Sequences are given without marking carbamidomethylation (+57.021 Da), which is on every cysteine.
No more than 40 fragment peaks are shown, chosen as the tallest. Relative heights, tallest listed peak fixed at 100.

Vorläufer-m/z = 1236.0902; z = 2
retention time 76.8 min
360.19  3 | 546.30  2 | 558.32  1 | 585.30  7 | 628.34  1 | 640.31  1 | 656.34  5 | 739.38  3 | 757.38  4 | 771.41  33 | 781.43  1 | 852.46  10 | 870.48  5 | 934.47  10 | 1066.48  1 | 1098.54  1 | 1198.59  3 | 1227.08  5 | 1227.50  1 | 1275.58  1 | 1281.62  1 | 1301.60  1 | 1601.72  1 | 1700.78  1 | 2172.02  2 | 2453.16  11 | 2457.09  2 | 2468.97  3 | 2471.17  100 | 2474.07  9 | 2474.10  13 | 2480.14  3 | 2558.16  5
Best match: GLEWVATISDGGSTYYPQSVQGR - fairly confident, 90%
Chemical formula: C109H163N29O37
Monoisotopic mass: 2470.1765 Da
Source protein: Ig-like domain-containing protein (A0A8C7Q1V2)
Protein positions: 43-65
Order taken from the database: G1-E3, W4-V5, S9-S13, T14-Y15, P17-Q18, S19-V20, Q21-R23
Annotated peaks:
2471.17 precursor+
771.41 y7+
852.46 b8-H2O+
934.47 y8+
585.30 b5+
870.48 b8+
656.34 b6+
1227.08 precursor-H2O++
757.38 b7+
360.19 y3+
739.38 b7-H2O+
1198.59 y10+
2172.02 y20+
546.30 y5+
1700.78 b16+
1601.72 y15+

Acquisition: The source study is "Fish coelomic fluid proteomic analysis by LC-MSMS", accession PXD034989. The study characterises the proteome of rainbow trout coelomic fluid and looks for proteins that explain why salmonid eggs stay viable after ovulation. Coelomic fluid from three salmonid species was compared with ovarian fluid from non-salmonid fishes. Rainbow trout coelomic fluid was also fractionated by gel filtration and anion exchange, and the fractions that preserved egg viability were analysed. Protease for the digest: trypsin. Acquisition instrument: timsTOF Pro.